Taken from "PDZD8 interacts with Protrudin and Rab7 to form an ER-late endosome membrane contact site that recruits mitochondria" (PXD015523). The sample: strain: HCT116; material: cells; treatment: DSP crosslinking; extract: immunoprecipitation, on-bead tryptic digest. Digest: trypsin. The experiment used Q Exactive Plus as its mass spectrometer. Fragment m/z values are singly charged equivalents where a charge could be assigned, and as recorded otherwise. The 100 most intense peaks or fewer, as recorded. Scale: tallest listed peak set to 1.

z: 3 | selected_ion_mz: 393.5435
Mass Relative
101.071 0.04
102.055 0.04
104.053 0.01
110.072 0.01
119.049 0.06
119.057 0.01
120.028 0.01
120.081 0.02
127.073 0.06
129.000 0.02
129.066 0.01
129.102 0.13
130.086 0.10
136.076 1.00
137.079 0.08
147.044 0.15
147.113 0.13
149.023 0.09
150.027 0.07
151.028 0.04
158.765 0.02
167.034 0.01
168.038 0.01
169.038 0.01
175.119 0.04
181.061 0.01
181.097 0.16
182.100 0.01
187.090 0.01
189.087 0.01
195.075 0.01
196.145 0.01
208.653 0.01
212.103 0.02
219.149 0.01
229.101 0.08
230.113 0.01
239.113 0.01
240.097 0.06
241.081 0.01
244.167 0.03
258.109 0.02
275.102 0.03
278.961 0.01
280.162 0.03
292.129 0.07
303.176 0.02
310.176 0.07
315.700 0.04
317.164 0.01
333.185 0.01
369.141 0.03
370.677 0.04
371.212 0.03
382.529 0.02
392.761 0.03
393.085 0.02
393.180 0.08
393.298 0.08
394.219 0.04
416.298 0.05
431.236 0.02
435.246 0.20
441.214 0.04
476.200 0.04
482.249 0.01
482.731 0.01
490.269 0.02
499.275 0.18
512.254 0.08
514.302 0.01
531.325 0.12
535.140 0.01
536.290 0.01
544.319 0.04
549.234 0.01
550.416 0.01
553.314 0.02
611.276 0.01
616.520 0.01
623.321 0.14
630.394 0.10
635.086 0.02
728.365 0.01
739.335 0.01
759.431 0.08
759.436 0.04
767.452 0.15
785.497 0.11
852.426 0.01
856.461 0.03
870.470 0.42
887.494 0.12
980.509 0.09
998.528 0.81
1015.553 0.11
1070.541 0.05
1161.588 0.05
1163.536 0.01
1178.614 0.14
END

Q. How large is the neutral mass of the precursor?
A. 1177.609 Da, the result of (m/z minus 1.00728) times 3.

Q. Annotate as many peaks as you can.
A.
147.113  y1
416.298  y3
208.653  y3^2
531.325  y4
630.394  y5
315.700  y5^2
759.436  y6
887.494  y7
1015.553  y8
292.129  b2
549.234  b4
129.102  y1-H2O
130.086  y1-NH3
514.302  y4-NH3
371.212  y6-H2O^2
870.470  y7-NH3
435.246  y7-H2O^2
998.528  y8-NH3
499.275  y8-H2O^2
275.102  b2-NH3
1178.614  precursor
230.113  int. QE-CO
240.097  int. QE-H2O
258.109  int. QE
101.071  immonium Q
102.055  immonium E
136.076  immonium Y
137.079  immonium Y+i

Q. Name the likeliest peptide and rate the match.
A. YQQEVDRIK, probability 99%

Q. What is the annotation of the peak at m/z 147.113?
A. It is y1 at m/z 147.113: the last residue (K), charge 1+.

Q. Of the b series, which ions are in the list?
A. b2 and b4.

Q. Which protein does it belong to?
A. Kinesin-1 heavy chain (KIF5B, P33176), residues 895 to 903 (other genes whose proteins hold it: 2).